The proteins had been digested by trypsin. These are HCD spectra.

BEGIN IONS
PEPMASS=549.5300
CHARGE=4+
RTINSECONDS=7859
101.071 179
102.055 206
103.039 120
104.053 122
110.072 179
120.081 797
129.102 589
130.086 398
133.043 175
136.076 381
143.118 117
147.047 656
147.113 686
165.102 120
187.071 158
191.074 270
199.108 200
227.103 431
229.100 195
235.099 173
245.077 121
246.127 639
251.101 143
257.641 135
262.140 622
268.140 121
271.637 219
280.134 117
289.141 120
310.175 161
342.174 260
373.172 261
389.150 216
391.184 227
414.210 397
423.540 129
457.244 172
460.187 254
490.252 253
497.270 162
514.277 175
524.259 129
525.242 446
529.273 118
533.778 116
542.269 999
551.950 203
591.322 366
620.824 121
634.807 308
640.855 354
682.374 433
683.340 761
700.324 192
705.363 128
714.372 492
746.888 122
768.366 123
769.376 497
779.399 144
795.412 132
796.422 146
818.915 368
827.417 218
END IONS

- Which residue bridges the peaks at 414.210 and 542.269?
  A gap of 128.059 fits glutamine (Q), residue mass 128.059.

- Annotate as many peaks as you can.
  y1+ +K (147.113), y2+ +D (262.140), y3+ +E (391.184), y4+ +V (490.252), y9++ (591.322), y10++ +V (640.855), y11++ +M[Oxidation] (714.372), y13++ +PE (827.417), y13+++ (551.950), b3+ +QRE (414.210), b4+ +Q (542.269), b4++ (271.637), b6+ +PE (768.366), y1-H2O+ (129.102), y1-NH3+ (130.086), y3-H2O+ (373.172), y11-CH4SO++ (682.374), y11-H2O++ (705.363), y13-NH3++ (818.915), b2-NH3+ (268.140), b4-H2O+ (524.259), b4-NH3+ (525.242), a1+ (101.071), a4+ (514.277), internal-PE-CO (199.108), internal-PE (227.103), internal-ED (245.077), imm E (102.055), imm M (104.053), imm F (120.081)

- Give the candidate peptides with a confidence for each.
  QREQPEM[Oxidation]VFRQFLVEDK
Conf.: 0.99